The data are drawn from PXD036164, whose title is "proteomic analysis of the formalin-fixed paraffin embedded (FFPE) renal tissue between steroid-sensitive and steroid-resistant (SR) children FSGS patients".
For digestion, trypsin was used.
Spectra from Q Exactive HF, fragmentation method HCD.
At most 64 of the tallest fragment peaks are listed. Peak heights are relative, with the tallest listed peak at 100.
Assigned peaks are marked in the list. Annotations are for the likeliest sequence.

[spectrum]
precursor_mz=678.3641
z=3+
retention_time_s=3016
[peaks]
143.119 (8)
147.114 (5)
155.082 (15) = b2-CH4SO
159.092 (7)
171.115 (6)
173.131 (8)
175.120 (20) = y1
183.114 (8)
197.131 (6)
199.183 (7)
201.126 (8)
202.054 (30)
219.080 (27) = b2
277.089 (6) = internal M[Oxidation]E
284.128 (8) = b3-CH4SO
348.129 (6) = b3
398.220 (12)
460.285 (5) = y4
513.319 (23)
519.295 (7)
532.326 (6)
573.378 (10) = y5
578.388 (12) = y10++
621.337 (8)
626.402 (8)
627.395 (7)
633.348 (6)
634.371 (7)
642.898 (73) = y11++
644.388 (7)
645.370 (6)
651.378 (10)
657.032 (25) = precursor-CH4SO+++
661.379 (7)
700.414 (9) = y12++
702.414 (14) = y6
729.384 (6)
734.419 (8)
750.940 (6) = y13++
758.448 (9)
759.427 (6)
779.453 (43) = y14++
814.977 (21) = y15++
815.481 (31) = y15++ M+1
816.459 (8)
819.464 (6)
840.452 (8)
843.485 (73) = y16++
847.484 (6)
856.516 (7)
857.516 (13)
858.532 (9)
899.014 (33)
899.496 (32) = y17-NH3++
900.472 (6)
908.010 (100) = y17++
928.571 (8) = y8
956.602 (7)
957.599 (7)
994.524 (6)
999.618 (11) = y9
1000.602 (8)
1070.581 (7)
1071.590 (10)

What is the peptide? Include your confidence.
AM[Oxidation]EGAGTDEK[Dimethyl]ALIEILATR
Confidence: 0.90
Other candidates: n/a